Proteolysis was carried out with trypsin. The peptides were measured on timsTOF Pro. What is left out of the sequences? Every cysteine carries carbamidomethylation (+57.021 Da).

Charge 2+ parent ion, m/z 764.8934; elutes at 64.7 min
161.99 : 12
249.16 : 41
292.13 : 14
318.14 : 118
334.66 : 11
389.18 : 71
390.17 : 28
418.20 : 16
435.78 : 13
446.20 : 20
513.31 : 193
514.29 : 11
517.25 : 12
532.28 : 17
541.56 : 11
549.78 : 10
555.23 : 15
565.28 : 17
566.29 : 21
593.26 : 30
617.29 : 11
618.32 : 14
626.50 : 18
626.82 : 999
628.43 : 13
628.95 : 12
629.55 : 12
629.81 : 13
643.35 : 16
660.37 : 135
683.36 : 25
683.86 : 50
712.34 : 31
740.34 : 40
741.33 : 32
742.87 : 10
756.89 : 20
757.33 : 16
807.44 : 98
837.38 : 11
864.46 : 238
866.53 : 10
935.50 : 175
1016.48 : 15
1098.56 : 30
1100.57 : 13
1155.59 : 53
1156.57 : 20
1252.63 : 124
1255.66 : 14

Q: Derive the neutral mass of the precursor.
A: 1527.772 Da, which is the difference m/z − 1.00728 multiplied by 2.

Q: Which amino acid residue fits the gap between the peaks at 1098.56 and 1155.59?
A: The observed gap, 57.03, agrees with the residue mass of glycine (G), 57.02.

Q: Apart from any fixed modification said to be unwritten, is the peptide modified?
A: None to report.

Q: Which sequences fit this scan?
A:
#1 YIPGYAGFFPQLR, 99%

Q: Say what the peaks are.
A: 249.16 (a2); 292.13 (internal GYA); 318.14 (internal PGY); 389.18 (internal PGYA); 446.20 (internal PGYAG); 513.31 (y4); 549.78 (y9++); 593.26 (internal PGYAGF); 626.82 (y11++); 643.35 (y5-NH3); 660.37 (y5); 683.36 (y12++); 807.44 (y6); 864.46 (y7); 935.50 (y8); 1016.48 (b9); 1098.56 (y9); 1155.59 (y10); 1252.63 (y11)

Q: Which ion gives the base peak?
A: The ion y11++ accounts for m/z 626.82: the last 11 residues (PGYAGFFPQLR), charge 2+.

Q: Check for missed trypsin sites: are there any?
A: No missed sites.

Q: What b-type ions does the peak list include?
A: b9.

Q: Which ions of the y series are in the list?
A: y4, y5, y6, y7, y8, y9, y10, y11 and y12.